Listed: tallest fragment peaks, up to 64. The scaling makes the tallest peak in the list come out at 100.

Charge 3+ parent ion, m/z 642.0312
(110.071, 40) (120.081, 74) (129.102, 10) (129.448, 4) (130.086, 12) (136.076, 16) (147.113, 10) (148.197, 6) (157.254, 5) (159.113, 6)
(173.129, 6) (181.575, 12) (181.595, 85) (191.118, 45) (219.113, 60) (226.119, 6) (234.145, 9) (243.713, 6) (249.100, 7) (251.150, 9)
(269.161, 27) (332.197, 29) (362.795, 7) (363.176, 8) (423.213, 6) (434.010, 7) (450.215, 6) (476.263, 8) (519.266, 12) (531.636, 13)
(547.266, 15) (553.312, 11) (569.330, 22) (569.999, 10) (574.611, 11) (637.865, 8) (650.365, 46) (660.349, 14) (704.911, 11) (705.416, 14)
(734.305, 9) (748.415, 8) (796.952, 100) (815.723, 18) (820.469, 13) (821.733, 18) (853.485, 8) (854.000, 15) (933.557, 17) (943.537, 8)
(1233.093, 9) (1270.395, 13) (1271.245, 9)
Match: FALPSPQHILGLPVGQHI, 99%
Modified residues: none | Bonds covered: 9 of 17 | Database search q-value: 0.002
Assignments:
* 796.952 = y15²⁺
* 120.081 = immonium F
* 219.113 = b2
* 650.365 = y6
* 191.118 = a2
* 110.071 = immonium H
* 332.197 = b3
* 269.161 = y2
* 569.330 = y16³⁺
* 933.557 = y9
* 547.266 = internal PSPQH
* 705.416 = y13²⁺ M+1
* 660.349 = internal PSPQHI
* 531.636 = y15³⁺
* 820.469 = y8
* 519.266 = internal PVGQH
* 553.312 = y5
* 704.911 = y13²⁺
* 251.150 = y2-H2O
* 853.485 = y16²⁺
* 476.263 = internal PQHI
* 637.865 = b12²⁺
* 748.415 = y14²⁺
* 363.176 = internal PQH
* 226.119 = internal PQ

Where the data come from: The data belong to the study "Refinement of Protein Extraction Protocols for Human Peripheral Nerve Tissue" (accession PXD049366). The sample is from Homo sapiens. Cleavage enzyme: trypsin. Data were collected with HCD fragmentation on Orbitrap Eclipse.